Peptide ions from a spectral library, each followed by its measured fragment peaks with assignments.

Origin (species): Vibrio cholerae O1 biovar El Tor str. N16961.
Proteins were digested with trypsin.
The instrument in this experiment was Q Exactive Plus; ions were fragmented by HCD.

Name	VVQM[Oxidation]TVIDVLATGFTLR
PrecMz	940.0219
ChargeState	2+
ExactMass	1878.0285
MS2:
101.071 339 immonium Q
120.080 758 immonium F
129.102 527
136.075 341
147.112 154
169.133 99
171.149 164 a2
175.119 132 y1
201.123 108 internal TV
215.139 101 internal TL
228.133 134 internal VQ
229.388 228
239.112 166
242.150 104
244.165 167
272.172 103
280.163 112
296.069 107
327.202 146 b3
459.187 163
557.269 325 b5-18
593.339 143 y5
694.387 169 y6
704.322 116
765.418 380 y7
869.441 138
878.501 474 y8
903.457 136
977.570 511 y9
1092.615 722 y10
1093.600 375
1130.589 128
1205.682 1000 y11
1206.700 623
1304.745 433 y12
1405.778 506 y13
1488.857 124
Match probability: 99%

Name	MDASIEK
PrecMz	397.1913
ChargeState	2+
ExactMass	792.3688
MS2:
104.053 933 immonium M
120.081 96
129.102 108 y1-18
147.113 149 y1
201.069 116
247.074 137 b2
258.144 293 y2-18
276.154 348 y2
352.991 267
371.004 305
476.266 118 y4
547.308 443 y5
662.332 1000 y6
Match probability: 99%

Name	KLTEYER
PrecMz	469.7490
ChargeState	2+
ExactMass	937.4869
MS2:
101.107 44 a1
102.055 42 immonium E
110.071 284
129.102 674
130.086 23
136.075 131 immonium Y
147.112 30
156.076 20
158.091 23 y1-17
167.019 22
167.092 37
173.092 20
175.118 155 y1
178.061 32
195.087 74
197.164 112
214.191 22 a2
224.175 45 b2-18
225.097 19
225.158 39 b2-17
231.096 21 internal TE
239.113 20
242.185 66 b2
252.108 50
262.149 18
266.124 27
284.171 28
313.622 26
327.620 40
339.139 26
355.243 51
356.156 18
385.218 20
400.654 75
441.299 38
444.139 21
447.231 29
450.198 39 y3-17
451.668 27
452.230 26
456.253 32
460.743 28 precursor-18^2
461.236 53 precursor-17^2
467.223 113 y3
484.192 18
502.202 25
562.255 27
567.288 21
578.252 18 y4-18
596.264 122 y4
611.360 34
653.289 42
672.248 28
679.300 35 y5-18
697.311 1000 y5
722.389 18
739.415 25
743.283 89
756.308 36
792.387 65 y6-18
793.381 34
800.298 36
810.395 664 y6
820.379 64
Match probability: 99%